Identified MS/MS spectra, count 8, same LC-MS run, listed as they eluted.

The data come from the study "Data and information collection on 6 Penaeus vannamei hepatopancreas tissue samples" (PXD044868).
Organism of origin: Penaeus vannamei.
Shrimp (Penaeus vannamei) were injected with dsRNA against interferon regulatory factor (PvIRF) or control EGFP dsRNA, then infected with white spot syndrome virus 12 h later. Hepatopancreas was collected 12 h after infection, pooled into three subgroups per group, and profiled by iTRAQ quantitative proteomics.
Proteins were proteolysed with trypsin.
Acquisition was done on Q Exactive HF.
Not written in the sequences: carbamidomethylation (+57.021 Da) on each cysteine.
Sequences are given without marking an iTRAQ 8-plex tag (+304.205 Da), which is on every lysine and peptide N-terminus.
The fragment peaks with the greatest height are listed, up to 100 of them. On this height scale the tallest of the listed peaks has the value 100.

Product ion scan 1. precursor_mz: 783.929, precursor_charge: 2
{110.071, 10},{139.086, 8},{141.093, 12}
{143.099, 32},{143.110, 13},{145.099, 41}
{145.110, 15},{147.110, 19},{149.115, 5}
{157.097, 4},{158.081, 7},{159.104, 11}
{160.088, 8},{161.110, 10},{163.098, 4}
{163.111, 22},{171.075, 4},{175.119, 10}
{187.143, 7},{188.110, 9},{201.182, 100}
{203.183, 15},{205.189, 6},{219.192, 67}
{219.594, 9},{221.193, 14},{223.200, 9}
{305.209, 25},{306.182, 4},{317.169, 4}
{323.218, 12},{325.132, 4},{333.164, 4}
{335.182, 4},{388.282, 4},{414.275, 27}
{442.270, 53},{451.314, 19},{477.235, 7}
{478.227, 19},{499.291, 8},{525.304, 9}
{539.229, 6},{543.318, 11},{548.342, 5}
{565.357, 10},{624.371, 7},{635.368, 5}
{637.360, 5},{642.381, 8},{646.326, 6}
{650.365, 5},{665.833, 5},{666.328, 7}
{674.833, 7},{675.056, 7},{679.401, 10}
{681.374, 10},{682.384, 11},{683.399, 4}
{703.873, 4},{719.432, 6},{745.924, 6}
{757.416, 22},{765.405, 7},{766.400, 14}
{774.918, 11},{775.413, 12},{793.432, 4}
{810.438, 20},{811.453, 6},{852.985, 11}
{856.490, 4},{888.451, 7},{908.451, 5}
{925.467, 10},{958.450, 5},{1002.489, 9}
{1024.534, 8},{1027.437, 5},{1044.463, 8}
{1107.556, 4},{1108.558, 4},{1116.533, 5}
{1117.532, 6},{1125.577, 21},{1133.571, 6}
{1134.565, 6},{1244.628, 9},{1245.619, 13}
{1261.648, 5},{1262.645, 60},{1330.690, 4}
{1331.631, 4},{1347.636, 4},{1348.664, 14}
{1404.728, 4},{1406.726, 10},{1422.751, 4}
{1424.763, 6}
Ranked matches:
- HTVDMNNK [0.99]
Mods: only the fixed ones
Elemental formula: C52[13C]14H111N19[15N]2O20S
Explained intensity: 28%
Organism: Penaeus vannamei
Fragment matches:
imm. H: 110.071
tag ion: 305.209
a1: 414.275
b1: 442.270
y1: 451.314
b2-H2O: 525.304
b2: 543.318
y2: 565.357
b3-H2O: 624.371
b3: 642.381
y3: 679.401
b4: 757.416
precursor-H2O(2+): 774.918
precursor-NH3(2+): 775.413
y4: 810.438
b5: 888.451
y5-NH3: 908.451
y5: 925.467
b6: 1002.489
y6: 1024.534
y7-H2O: 1107.556
y7-NH3: 1108.558
b7: 1116.533
b7+i: 1117.532
y7: 1125.577

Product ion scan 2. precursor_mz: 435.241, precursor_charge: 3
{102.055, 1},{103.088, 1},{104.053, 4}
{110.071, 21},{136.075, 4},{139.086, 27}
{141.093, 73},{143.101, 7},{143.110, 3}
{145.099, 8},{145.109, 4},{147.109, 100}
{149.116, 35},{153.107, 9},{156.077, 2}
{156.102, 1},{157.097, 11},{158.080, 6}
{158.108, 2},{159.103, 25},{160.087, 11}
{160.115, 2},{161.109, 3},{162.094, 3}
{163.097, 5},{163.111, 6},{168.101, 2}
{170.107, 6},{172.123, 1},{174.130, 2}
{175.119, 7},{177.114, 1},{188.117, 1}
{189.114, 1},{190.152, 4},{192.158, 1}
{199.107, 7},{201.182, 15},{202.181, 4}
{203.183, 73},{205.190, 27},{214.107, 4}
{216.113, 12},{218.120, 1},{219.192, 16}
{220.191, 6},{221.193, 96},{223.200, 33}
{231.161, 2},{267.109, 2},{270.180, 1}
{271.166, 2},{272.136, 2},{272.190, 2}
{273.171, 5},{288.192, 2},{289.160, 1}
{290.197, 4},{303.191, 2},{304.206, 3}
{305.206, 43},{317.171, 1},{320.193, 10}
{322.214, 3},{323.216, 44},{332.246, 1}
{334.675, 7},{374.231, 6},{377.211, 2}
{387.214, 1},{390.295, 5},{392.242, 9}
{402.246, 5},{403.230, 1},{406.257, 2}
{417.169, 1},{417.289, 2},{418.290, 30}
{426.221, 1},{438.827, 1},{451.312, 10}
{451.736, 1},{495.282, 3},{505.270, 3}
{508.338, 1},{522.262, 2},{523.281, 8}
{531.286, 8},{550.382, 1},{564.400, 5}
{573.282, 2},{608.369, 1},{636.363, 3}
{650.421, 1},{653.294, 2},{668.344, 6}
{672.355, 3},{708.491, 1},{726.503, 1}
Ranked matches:
- SMIHELNR [0.90]
Mods: only the fixed ones
Elemental formula: C48[13C]7H94N17[15N]O16S
Explained intensity: 10%
Fragment matches:
imm. E: 102.055
imm. M: 104.053
imm. H: 110.071
y1: 175.119
y2-NH3: 272.136
y2: 289.160
y5(2+): 334.675
b4(2+): 387.214
b1: 392.242
y3: 402.246
b5(2+): 451.736
a2: 495.282
b2-H2O: 505.270
b2: 523.281
y4: 531.286
a3: 608.369
b3: 636.363
y5: 668.344

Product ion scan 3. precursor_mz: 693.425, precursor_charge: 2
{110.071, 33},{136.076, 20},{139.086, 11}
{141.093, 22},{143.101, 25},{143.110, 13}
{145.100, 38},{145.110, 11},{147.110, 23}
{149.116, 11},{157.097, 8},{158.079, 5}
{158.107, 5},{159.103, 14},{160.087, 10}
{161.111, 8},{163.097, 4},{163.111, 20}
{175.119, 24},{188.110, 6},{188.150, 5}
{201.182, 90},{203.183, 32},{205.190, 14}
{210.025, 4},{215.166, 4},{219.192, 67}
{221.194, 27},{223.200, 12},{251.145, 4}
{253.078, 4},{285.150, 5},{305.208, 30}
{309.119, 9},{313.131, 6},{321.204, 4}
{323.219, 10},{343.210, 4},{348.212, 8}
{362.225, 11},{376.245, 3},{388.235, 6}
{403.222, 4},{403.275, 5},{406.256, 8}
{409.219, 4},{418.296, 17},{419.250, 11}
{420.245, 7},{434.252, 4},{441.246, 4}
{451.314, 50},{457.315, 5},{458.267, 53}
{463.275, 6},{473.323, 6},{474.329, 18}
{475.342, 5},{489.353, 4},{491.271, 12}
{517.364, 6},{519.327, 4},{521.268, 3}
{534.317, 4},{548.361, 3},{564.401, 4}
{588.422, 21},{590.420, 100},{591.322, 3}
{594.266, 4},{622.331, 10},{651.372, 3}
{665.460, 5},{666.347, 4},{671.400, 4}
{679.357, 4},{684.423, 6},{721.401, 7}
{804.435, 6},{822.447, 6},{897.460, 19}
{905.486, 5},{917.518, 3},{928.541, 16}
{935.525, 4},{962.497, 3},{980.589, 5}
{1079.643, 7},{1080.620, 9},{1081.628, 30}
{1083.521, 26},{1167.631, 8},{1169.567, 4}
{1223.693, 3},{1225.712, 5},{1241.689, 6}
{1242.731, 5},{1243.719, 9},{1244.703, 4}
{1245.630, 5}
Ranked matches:
- TSEVTIK [0.90]
Mods: only the fixed ones
Elemental formula: C47[13C]14H108N14[15N]2O19
Explained intensity: 11%
Organism: Penaeus vannamei
Fragment matches:
tag ion: 305.208
b1: 406.256
y1: 451.314
y2: 564.401
b3: 622.331
y3: 665.460
precursor-H2O(2+): 684.423
b4: 721.401
b5-H2O: 804.435
b5: 822.447
b6-H2O: 917.518
b6: 935.525
y6: 980.589

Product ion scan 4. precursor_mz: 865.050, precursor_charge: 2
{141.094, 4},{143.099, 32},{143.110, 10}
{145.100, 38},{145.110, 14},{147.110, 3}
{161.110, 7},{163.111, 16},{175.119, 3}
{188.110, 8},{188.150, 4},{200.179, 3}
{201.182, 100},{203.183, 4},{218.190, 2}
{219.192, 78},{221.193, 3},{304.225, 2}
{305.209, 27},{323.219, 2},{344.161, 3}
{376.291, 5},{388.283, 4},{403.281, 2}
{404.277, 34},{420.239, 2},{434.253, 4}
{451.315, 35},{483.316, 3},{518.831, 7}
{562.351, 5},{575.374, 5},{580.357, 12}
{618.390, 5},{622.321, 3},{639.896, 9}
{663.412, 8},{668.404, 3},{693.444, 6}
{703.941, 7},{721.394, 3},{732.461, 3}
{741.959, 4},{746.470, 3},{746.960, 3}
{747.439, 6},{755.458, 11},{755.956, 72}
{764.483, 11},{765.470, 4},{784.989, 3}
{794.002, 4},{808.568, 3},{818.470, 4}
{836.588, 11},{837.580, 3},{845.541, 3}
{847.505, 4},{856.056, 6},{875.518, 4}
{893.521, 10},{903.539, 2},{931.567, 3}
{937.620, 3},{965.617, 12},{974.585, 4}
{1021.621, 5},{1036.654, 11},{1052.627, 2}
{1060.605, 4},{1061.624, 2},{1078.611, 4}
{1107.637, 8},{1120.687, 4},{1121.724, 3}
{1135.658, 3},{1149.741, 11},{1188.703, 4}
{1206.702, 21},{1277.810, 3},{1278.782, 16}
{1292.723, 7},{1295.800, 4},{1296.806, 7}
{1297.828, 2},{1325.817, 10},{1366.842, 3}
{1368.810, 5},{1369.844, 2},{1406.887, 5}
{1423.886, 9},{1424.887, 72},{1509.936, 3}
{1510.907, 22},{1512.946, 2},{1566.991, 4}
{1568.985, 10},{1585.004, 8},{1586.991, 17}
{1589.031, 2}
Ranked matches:
- VKEAIEK [0.99]
Mods: only the fixed ones
Elemental formula: C57[13C]21H137N18[15N]3O21
Explained intensity: 23%
Fragment matches:
tag ion: 305.209
b1: 404.277
y1: 451.315
b4(2+): 518.831
y2-H2O: 562.351
b5(2+): 575.374
y2: 580.357
b6(2+): 639.896
y6(2+): 663.412
y3: 693.444
y4-H2O: 746.470
y4: 764.483
y5-H2O: 875.518
y5: 893.521
a3: 937.620
b3: 965.617
b4: 1036.654
b5: 1149.741
b6: 1278.782
y6: 1325.817

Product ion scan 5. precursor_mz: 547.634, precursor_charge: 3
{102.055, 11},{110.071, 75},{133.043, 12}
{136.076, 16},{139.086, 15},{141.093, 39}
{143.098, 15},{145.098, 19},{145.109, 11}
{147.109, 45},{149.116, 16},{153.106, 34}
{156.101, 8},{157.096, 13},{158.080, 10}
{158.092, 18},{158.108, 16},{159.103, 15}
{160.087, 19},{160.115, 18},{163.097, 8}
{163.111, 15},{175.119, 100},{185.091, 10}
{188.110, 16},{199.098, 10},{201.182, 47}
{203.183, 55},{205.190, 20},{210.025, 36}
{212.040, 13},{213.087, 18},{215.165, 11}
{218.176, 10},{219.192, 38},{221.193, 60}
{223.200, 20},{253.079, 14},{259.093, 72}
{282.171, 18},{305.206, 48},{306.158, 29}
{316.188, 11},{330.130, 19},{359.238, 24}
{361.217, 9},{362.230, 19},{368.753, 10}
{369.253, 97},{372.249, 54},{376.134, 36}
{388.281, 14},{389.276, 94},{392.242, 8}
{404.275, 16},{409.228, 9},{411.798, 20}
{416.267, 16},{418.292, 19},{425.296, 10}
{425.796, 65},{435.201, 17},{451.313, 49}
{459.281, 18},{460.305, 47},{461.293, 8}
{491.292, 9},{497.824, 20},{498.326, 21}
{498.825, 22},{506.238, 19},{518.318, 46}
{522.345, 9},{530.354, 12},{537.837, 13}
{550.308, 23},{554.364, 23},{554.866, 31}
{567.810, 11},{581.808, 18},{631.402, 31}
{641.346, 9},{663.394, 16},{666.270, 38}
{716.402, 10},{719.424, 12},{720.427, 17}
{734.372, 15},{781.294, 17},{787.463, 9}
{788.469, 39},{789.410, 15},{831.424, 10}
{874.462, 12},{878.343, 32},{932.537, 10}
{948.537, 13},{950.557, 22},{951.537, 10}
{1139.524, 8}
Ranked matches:
- SSALFDQQVVSR [0.90]
Mods: only the fixed ones
Elemental formula: C64[13C]7H117N20[15N]O23
Explained intensity: 9%
Organism: Penaeus vannamei
Fragment matches:
y1-NH3: 158.092
y1: 175.119
y3: 361.217
b1: 392.242
b3: 550.308
y10(2+): 581.808
b4: 663.394
y6: 716.402
y7: 831.424

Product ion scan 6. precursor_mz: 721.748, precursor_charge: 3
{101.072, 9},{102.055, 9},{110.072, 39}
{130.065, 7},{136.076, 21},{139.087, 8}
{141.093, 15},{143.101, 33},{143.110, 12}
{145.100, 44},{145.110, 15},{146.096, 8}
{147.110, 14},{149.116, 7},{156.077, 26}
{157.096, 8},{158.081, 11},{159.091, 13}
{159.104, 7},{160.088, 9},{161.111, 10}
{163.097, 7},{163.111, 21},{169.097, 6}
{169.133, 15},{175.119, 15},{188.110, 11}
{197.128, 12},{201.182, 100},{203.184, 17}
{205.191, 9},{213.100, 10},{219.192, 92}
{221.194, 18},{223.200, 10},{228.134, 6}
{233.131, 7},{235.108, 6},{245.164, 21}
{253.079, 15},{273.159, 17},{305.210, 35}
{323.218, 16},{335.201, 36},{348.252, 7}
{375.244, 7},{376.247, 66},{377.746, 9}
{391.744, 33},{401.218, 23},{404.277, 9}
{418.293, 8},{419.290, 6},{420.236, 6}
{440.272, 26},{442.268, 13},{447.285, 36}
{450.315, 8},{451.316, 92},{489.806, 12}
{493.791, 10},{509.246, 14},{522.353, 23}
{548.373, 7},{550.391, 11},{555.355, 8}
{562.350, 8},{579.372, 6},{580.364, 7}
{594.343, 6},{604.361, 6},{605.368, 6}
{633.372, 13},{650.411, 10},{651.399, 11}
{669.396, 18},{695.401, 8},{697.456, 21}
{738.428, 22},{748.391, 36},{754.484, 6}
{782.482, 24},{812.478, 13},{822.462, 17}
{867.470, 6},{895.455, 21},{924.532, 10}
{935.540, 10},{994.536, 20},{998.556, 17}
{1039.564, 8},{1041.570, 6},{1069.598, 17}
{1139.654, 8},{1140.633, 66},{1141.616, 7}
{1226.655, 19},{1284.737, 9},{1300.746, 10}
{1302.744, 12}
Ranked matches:
- HLNLPVFNSVSEAK [0.99]
Mods: only the fixed ones
Elemental formula: C84[13C]14H159N25[15N]2O27
Explained intensity: 24%
Organism: Penaeus vannamei
Fragment matches:
imm. E: 102.055
imm. H: 110.072
tag ion: 305.210
b3(2+): 335.201
b4(2+): 391.744
b5(2+): 440.272
b1: 442.268
y1: 451.316
b6(2+): 489.806
y2: 522.353
b2: 555.355
y3: 651.399
b3: 669.396
y4: 738.428
a4: 754.484
b4: 782.482
y6: 924.532

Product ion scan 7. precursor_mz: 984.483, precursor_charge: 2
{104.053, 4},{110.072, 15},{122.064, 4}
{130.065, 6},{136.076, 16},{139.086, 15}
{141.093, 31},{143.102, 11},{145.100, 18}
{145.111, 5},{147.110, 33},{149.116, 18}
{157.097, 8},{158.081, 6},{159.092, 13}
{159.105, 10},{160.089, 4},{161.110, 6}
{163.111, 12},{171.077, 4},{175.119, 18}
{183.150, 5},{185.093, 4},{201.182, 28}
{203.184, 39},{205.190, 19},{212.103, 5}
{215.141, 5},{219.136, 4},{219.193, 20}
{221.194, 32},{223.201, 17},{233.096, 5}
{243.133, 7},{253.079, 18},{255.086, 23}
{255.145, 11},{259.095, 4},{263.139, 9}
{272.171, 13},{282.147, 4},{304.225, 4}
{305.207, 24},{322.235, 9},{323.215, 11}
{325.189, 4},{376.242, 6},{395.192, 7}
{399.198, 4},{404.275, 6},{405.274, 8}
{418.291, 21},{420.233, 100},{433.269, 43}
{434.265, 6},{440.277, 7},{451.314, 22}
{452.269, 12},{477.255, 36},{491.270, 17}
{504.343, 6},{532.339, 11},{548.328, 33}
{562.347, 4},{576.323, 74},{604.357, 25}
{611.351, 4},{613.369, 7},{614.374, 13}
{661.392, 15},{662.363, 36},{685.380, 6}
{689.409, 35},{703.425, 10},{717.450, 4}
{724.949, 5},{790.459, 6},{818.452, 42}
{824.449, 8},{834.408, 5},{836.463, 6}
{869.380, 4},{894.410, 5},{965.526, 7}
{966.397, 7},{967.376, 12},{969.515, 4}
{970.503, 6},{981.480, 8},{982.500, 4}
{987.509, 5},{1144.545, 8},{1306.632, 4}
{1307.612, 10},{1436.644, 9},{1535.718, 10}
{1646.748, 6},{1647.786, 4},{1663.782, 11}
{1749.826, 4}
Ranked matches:
- QVEYYFGDYNLPR [0.90]
Mods: only the fixed ones
Elemental formula: C85[13C]7H130N21[15N]O26
Explained intensity: 18%
Organism: Penaeus vannamei
Fragment matches:
imm. Y: 136.076
y1: 175.119
y2-NH3: 255.145
y2: 272.171
a1: 405.274
b1: 433.269
a2: 504.343
b2: 532.339
b3: 661.392
y5: 662.363
b4: 824.449
y7: 834.408
b5-H2O: 969.515
y8: 981.480
b5: 987.509
y9: 1144.545
b8: 1306.632
y10: 1307.612
y11: 1436.644
y12: 1535.718

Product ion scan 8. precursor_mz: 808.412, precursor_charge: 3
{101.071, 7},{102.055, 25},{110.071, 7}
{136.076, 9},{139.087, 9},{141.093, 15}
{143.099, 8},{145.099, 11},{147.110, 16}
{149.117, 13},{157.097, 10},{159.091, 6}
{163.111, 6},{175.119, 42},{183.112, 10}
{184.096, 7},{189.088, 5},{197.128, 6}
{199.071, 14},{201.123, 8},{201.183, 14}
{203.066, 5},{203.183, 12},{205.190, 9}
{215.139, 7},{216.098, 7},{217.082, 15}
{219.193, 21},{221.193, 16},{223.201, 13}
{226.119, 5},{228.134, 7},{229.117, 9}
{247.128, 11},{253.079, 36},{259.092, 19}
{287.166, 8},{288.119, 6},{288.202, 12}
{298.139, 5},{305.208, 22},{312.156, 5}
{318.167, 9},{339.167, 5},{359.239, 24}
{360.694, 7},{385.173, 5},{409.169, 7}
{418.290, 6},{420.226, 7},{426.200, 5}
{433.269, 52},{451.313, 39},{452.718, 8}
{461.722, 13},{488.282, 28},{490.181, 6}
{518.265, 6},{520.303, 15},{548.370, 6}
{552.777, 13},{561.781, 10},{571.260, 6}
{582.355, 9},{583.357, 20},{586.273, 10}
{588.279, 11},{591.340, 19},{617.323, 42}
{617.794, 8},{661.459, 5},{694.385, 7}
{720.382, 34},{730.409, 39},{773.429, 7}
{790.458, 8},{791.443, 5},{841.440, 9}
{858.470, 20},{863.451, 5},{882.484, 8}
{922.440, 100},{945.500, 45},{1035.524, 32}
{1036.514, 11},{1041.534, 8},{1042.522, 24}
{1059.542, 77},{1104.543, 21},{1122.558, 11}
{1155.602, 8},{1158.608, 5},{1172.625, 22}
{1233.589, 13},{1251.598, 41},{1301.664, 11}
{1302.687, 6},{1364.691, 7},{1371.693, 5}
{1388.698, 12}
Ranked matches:
- QSAESDLSEINSQLEEALR [0.99]
Mods: only the fixed ones
Elemental formula: C93[13C]7H167N28[15N]O40
Explained intensity: 60%
Organism: Penaeus vannamei
Fragment matches:
imm. Q: 101.071
imm. E: 102.055
y1: 175.119
int LS-H2O: 183.112
int ES-CO: 189.088
int ES-H2O: 199.071
int LS: 201.123
int SD: 203.066
int SQ: 216.098
int ES: 217.082
int IN: 228.134
int DL: 229.117
int EE: 259.092
int SAE: 288.119
y2: 288.202
y3: 359.239
b1: 433.269
y4: 488.282
b2: 520.303
b3: 591.340
y5: 617.323
b4: 720.382
y6: 730.409
y7-NH3: 841.440
y7: 858.470
b6: 922.440
y8: 945.500
b7: 1035.524
y9-H2O: 1041.534
y9-NH3: 1042.522
y9: 1059.542
b8-H2O: 1104.543
b8: 1122.558
y10-NH3: 1155.602
y10: 1172.625
b9-H2O: 1233.589
b9: 1251.598
y11: 1301.664
b10: 1364.691
y12: 1388.698